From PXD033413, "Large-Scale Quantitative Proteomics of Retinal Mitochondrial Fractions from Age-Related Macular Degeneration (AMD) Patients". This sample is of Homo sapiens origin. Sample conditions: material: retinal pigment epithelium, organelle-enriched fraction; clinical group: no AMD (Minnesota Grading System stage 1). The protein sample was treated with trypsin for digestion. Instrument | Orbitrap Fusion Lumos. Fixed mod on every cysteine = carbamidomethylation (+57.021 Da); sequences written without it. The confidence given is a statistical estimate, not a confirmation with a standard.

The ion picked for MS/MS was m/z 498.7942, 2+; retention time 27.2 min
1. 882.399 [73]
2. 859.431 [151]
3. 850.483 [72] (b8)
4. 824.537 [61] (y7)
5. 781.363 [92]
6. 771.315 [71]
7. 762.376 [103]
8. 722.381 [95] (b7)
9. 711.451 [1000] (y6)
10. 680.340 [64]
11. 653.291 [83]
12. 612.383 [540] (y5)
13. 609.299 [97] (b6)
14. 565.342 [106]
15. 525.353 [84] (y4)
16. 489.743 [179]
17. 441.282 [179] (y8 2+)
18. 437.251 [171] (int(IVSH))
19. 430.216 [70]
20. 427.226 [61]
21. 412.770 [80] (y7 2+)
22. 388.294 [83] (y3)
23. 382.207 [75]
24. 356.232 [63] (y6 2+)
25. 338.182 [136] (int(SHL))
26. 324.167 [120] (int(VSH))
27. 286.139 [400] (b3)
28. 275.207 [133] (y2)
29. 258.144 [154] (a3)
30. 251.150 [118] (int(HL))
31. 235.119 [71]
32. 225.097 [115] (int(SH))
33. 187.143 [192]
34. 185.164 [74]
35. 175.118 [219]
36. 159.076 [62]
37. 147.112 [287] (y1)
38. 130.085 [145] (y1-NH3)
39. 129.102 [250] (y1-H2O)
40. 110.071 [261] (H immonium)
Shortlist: {"DGIVSHLKK": "99%"}
PTMs: none | Formula: C44H77N13O13 | Calculated mass: 995.5764 Da | Mass error: -2.5 ppm | Share of listed intensity explained: 73% | Bonds covered: 8 of 8 | Protein: Protein disulfide-isomerase A3 (PDIA3, P30101) | Protein's organism: Homo sapiens | Cleavage: one end was not made by the enzyme | Order taken from the database: none